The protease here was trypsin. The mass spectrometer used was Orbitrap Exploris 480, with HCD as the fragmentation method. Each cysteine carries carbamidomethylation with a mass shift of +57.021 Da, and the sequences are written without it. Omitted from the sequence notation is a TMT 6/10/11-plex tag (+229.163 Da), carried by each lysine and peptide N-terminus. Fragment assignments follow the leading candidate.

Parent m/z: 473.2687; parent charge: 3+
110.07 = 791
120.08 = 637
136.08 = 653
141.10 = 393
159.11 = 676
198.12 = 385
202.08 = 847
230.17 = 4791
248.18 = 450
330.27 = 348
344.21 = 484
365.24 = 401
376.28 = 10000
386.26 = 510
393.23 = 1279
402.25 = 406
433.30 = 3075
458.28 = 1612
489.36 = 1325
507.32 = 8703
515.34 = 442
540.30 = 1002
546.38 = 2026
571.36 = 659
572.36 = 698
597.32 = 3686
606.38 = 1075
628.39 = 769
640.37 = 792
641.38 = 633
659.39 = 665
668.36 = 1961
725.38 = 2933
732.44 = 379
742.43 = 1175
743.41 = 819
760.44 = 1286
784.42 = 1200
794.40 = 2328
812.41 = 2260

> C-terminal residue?
Lysine, K.

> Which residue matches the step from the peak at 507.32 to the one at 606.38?
A gap of 99.06 fits valine (V), residue mass 99.07.

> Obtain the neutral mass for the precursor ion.
The expression (m/z − 1.00728) × 3 evaluates to 1416.784 Da.

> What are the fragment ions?
376.28,y1 +K
507.32,y2 +M
606.38,y3 +V
393.23,b1 +Y
540.30,b2 +F
597.32,b3 +G
668.36,b4 +A
725.38,b5 +G
812.41,b6 +S
794.40,b6-H2O
365.24,a1
640.37,a4
784.42,a6
120.08,imm(F)
136.08,imm(Y)
230.17,cleaved tag

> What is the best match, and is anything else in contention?
YFGAGSVMK (prob. 0.99)

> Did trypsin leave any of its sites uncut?
Zero.

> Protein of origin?
SRPBCC domain-containing protein (EU348_09800, A0A411DM67, Chryseobacterium indologenes), residues 33 to 41.

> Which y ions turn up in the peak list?
y1, y2 and y3.

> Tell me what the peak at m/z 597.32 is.
Ion b3 is the peak at m/z 597.32: the first 3 residues (YFG), charge 1+.